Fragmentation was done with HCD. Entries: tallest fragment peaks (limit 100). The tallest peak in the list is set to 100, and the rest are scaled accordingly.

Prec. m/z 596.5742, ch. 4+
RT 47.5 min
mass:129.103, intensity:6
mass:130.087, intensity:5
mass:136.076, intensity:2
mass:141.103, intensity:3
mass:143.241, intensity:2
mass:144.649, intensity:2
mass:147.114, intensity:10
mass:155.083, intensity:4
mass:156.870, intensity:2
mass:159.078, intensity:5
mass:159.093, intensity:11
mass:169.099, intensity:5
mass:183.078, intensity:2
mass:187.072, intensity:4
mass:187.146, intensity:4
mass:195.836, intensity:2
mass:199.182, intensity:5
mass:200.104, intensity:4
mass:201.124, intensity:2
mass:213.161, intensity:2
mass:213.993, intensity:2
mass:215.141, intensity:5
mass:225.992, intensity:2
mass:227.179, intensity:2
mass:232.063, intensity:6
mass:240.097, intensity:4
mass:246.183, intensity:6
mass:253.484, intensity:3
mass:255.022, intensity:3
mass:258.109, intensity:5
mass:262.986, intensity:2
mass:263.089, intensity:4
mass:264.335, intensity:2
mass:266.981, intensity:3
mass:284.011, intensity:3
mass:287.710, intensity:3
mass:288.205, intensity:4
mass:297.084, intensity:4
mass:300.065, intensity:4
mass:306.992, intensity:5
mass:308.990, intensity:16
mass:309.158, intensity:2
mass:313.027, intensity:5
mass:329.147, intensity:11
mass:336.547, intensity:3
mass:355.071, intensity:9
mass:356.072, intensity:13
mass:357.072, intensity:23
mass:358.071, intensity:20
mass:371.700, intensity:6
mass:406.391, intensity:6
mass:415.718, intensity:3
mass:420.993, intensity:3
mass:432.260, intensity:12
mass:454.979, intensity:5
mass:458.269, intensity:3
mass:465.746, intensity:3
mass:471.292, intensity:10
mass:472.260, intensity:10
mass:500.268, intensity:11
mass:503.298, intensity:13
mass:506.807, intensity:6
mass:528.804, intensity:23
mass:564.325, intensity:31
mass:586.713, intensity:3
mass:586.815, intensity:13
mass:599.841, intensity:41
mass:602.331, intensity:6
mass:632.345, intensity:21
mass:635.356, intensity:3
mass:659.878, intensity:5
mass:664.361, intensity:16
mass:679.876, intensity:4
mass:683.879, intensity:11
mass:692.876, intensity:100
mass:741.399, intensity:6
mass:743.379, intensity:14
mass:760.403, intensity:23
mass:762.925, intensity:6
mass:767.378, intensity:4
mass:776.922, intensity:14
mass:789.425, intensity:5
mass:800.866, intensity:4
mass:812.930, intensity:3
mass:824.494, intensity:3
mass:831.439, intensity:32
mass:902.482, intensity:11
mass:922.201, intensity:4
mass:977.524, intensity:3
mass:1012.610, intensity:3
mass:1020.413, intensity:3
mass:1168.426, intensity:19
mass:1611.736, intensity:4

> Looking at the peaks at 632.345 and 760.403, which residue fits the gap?
Here the gap is 128.058, a match for glutamine (Q) with its residue mass of 128.059.

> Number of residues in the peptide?
Length: 23 residues.

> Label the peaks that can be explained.
147.114 y1 +K; 246.183 y2 +V; 432.260 y3 +W; 503.298 y4 +A; 632.345 y5 +E; 760.403 y6 +Q; 831.439 y7 +A; 902.482 y8 +A; 500.268 y9++ +P; 187.072 b2 +DA; 415.718 b8++; 472.260 b9++ +L; 528.804 b10++ +L; 564.325 b11++ +A; 599.841 b12++ +A; 664.361 b13++ +E; 692.876 b14++ +G; 741.399 b15++ +P; 776.922 b16++ +A; 129.103 y1-H2O; 130.087 y1-NH3; 743.379 y6-NH3; 371.700 y6-H2O++; 683.879 b14-H2O++; 159.078 a2; 141.103 internal-AP-CO; 155.083 internal-PG; 169.099 internal-AP; 200.104 internal-AQ; 240.097 internal-QE-H2O; 258.109 internal-QE; 329.147 internal-AQE; 159.093 immonium W

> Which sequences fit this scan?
{"DAPGVRPHLLAAEGPAAQEAWVK": "firm"}

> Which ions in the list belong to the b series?
b2, b8, b9, b10, b11, b12, b13, b14, b15 and b16.

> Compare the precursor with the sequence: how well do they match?
The m/z should be 596.5684 in theory, so the error is +9.8 ppm.

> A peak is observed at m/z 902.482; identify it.
The ion y8 accounts for m/z 902.482: the last 8 residues (AAQEAWVK), charge 1+.